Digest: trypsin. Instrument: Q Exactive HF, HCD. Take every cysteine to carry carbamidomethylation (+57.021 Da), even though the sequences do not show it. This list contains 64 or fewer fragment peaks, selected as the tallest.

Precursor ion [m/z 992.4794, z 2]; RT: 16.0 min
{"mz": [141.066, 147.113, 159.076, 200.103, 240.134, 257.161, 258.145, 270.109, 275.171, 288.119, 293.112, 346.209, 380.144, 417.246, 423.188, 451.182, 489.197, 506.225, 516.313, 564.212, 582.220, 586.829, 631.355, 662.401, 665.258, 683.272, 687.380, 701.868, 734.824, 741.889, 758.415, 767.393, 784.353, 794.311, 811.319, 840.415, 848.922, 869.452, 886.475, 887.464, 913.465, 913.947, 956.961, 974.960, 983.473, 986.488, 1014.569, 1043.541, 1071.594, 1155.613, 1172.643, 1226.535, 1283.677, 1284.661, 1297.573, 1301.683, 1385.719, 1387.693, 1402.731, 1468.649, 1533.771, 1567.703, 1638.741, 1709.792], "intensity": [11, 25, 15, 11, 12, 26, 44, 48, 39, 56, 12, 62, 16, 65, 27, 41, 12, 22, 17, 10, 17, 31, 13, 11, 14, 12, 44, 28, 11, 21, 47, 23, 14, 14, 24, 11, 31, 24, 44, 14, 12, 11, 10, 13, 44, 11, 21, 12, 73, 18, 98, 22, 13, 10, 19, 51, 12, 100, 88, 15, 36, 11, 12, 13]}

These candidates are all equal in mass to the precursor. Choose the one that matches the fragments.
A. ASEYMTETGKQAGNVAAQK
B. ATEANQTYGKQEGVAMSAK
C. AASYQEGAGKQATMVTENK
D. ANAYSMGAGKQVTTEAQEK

Chosen: A (ASEYMTETGKQAGNVAAQK).

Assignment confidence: secure, 99%
What each peak is: 141.066 -> b2-H2O; 147.113 -> y1; 159.076 -> b2; 200.103 -> int(QA); 257.161 -> y2-H2O; 258.145 -> y2-NH3; 270.109 -> b3-H2O; 275.171 -> y2; 288.119 -> b3; 293.112 -> int(EY); 346.209 -> y3; 380.144 -> int(SEY); 417.246 -> y4; 423.188 -> a4; 451.182 -> b4; 516.313 -> y5; 564.212 -> b5-H2O; 582.220 -> b5; 586.829 -> y12++; 665.258 -> b6-H2O; 683.272 -> b6; 687.380 -> y7; 701.868 -> y14++; 734.824 -> b14++; 758.415 -> y8; 767.393 -> y15++; 784.353 -> b15++; 794.311 -> b7-H2O; 840.415 -> y16-NH3++; 848.922 -> y16++; 869.452 -> y9-NH3; 886.475 -> y9; 956.961 -> y18++; 983.473 -> precursor-H2O++; 1014.569 -> y10; 1071.594 -> y11; 1155.613 -> y12-NH3; 1172.643 -> y12; 1226.535 -> b11; 1283.677 -> y13-H2O; 1284.661 -> y13-NH3; 1297.573 -> b12; 1301.683 -> y13; 1402.731 -> y14; 1468.649 -> b14; 1533.771 -> y15; 1567.703 -> b15; 1638.741 -> b16; 1709.792 -> b17